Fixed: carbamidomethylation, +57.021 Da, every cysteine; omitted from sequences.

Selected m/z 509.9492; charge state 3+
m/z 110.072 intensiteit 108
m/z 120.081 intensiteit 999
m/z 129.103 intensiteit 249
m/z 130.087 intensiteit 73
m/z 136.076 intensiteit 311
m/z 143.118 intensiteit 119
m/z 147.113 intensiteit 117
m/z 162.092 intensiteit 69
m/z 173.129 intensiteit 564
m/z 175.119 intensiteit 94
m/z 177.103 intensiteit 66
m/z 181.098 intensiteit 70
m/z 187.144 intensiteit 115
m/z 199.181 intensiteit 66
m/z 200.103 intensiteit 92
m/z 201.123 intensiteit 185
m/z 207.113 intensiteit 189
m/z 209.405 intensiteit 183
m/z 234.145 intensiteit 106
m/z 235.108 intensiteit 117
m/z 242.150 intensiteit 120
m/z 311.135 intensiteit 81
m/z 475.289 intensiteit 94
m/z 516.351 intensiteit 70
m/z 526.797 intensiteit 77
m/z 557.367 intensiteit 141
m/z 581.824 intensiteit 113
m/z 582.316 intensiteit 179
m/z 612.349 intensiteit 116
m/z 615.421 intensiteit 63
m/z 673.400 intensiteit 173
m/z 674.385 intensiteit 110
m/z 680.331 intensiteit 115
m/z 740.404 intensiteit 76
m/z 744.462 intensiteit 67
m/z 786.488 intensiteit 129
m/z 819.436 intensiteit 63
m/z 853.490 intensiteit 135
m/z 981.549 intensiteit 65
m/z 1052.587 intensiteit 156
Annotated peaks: {"110.072": "H immonium", "120.081": "F immonium", "129.103": "y1-H2O", "130.087": "y1-NH3", "147.113": "y1", "173.129": "int. SI-CO", "200.103": "int. QA", "201.123": "int. SI", "207.113": "a2", "234.145": "y2", "235.108": "b2", "242.150": "int. IQ", "475.289": "y4", "526.797": "y9^2+", "581.824": "y10-H2O^2+", "582.316": "y10-NH3^2+", "612.349": "y5", "740.404": "y6", "853.490": "y7", "981.549": "y8", "1052.587": "y9"}
Match: FSIQAQLQHLQSK
Chance of being right: 0.99
Mods: none; Theoretical neutral mass: 1526.8205 Da; Mass error: +3.4 ppm; Bonds covered: 9 of 12; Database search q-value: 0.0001; From protein: Splicing factor subunit (TGGT1_314830, A0A125YHT4)

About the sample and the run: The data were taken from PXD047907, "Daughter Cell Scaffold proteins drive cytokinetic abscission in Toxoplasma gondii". Material from Toxoplasma gondii GT1 was analysed. Conditions of this sample: material: tachyzoites. Proteins were digested with trypsin. MS/MS acquired on Q Exactive.